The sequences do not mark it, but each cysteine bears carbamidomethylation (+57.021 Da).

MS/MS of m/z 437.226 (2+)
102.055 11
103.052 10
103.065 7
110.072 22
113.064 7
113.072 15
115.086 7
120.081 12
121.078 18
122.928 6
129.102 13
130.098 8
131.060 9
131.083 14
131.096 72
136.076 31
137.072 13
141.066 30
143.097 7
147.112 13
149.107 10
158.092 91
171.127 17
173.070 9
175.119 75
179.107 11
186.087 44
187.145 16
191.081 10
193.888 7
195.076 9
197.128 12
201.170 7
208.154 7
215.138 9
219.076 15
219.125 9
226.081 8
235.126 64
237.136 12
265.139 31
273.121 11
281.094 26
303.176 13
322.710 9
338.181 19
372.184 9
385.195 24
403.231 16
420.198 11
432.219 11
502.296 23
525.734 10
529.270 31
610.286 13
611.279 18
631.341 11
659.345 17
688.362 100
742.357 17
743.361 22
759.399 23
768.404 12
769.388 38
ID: NAGEVLDR, very strong, 99%
Modifications: none | Molecular formula: C35H60N12O14 | Calculated monoisotopic mass: 872.4352 Da | Backbone bonds with an ion: 6 of 7 | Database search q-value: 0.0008 | Residues whose order the peaks leave open: L6-D7
Annotated peaks:
Imm-E	102.055
a2	158.092
y1	175.119
b2	186.087
b3-NH3	226.081
y2-NH3	273.121
y3	403.231
y4	502.296
y5	631.341
y6	688.362
y7	759.399

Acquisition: Source organism: Physcomitrium patens. Experimental condition: material: protonema; treatment: low light; mixed genotypes: wild type background (plastid roGFP2 sensor line) and gr1 knockout. Protein digestion was performed with trypsin. The spectra come from Q Exactive, and fragmentation was by HCD.